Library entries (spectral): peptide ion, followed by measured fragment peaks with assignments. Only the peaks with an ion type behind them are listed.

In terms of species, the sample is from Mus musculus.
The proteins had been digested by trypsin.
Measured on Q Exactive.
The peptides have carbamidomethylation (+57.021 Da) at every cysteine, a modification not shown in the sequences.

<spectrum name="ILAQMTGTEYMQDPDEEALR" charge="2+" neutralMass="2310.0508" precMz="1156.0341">
<moz>175.119 199.180 200.103 227.176 260.105 298.212 313.187 331.143 359.239 426.271 444.227 488.282 557.311 617.324 829.405 944.427 1072.488 1203.530 1366.598 1495.632 1596.683 1653.703 1754.757 1885.794</moz>
<y>76 102 59 155 21 26 81 23 83 32 21 93 27 215 999 151 122 177 203 92 27 170 142 93</y>
<ion>"y1" "a2" "int AQ" "b2" "int QM" "b3" "int LAQ" "int AQM" "y3" "b4" "int LAQM" "y4" "b5" "y5" "y7" "y8" "y9" "y10" "y11" "y12" "y13" "y14" "y15" "y16"</ion>
</spectrum>
Probability: 99%